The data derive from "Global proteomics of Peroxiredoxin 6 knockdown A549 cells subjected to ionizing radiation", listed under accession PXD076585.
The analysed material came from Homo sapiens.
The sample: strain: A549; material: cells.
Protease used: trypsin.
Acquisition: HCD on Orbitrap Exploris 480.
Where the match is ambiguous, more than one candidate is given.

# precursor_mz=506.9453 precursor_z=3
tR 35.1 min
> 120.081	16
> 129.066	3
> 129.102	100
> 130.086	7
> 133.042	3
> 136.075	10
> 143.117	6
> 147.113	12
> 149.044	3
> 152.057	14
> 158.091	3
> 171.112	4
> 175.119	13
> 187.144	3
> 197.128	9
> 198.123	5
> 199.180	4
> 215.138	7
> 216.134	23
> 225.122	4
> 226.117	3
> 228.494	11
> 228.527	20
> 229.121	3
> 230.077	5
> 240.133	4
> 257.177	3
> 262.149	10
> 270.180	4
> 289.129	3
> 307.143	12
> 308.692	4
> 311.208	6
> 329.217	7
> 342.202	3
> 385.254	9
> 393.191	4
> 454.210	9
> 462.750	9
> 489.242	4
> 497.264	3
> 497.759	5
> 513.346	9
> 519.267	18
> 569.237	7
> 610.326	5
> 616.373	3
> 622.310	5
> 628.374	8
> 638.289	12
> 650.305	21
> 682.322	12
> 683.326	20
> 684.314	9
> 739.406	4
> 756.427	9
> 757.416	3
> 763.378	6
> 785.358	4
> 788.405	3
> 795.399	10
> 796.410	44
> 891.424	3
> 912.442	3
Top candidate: RFSQMLQDKPLR
Reliability: near certain
Modified residues: none
Formula: C66H111N21O18S
Monoisotopic mass: 1517.8137 Da
Backbone bonds with an ion: 7 of 11
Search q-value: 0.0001
From protein: Coiled-coil domain-containing protein 86 (CCDC86, Q9H6F5)
Location: 253-264
Organism: Homo sapiens
Neutral mass: 1517.814 Da
Stretches of unproven order: R1-Q4, P10-L11
Ions assigned:
imm(F): 120.081
y1-NH3: 158.091
y1: 175.119
y4++: 257.177
y3: 385.254
y4: 513.346
b4: 519.267
a5: 622.310
y5: 628.374
b5: 650.305
y6-NH3: 739.406
y6: 756.427
b6: 763.378